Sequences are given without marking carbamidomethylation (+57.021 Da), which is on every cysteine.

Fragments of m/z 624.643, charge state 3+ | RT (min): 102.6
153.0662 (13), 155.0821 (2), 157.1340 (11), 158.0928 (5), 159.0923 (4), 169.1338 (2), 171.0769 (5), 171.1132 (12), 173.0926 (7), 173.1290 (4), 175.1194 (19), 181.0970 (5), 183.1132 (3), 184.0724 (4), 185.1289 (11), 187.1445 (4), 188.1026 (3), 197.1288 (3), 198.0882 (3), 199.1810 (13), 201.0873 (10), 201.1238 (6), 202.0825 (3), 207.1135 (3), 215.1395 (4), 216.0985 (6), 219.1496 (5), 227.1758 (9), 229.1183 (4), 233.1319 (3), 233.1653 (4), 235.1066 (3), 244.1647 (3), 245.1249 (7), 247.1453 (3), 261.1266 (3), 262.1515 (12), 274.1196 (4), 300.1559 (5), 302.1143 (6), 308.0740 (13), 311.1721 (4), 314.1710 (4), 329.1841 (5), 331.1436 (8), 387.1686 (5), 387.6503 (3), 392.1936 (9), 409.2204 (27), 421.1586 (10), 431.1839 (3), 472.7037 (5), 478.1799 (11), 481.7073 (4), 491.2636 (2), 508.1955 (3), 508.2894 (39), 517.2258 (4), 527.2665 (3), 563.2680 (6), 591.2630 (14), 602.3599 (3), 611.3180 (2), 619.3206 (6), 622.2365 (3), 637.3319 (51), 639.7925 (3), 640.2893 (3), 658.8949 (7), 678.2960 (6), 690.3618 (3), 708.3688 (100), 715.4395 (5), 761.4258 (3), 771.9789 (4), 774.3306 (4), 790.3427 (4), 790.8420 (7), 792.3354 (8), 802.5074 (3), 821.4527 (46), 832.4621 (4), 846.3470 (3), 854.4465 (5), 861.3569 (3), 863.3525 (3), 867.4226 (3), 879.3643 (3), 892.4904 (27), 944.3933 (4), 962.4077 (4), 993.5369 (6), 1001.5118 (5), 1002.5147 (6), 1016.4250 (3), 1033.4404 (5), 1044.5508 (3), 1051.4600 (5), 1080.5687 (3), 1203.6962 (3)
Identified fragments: 175.12 -> y1 | 262.15 -> y2 | 409.22 -> y3 | 508.29 -> y4 | 637.33 -> y5 | 708.37 -> y6 | 821.45 -> y7 | 892.49 -> y8 | 993.54 -> y9 | 1080.57 -> y10 | 171.11 -> b2 | 331.14 -> b3 | 478.18 -> b4 | 591.26 -> b5 | 678.30 -> b6 | 792.34 -> b7 | 879.36 -> b8 | 1051.46 -> b10 | 158.09 -> y1-NH3 | 245.12 -> y2-NH3 | 392.19 -> y3-NH3 | 491.26 -> y4-NH3 | 619.32 -> y5-H2O | 690.36 -> y6-H2O | 527.27 -> b5-CH4SO | 774.33 -> b7-H2O | 861.36 -> b8-H2O | 962.41 -> b9-H2O | 1033.44 -> b10-H2O | 563.27 -> a5 | 155.08 -> internal TA-H2O | 157.13 -> internal AI-CO | 173.09 -> internal TA | 173.13 -> internal IS-CO | 183.11 -> internal IS-H2O | 184.07 -> internal SN-H2O | 185.13 -> internal AI | 201.09 -> internal AE | 201.12 -> internal IS | 202.08 -> internal SN | 207.11 -> internal FS-CO | 219.15 -> internal VF-CO | 229.12 -> internal EV | 233.13 -> internal M(ox)I-CO | 235.11 -> internal FS | 247.15 -> internal VF | 261.13 -> internal M(ox)I | 300.16 -> internal AEV | 308.07 -> internal CM(ox) | 314.17 -> internal IAE | 421.16 -> internal CM(ox)I
ID: AVCM(ox)ISNSTAIAEVFSR
Posterior probability: 99%
Lower-ranked matches: nothing close
Modified residues: oxidation on M4 | Bond coverage: 15 of 16 | Observed mass: 1870.907 Da | Residues the ladder does not order: A1-V2

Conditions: The peptides result from digestion with trypsin. The mass spectrometer was Q Exactive.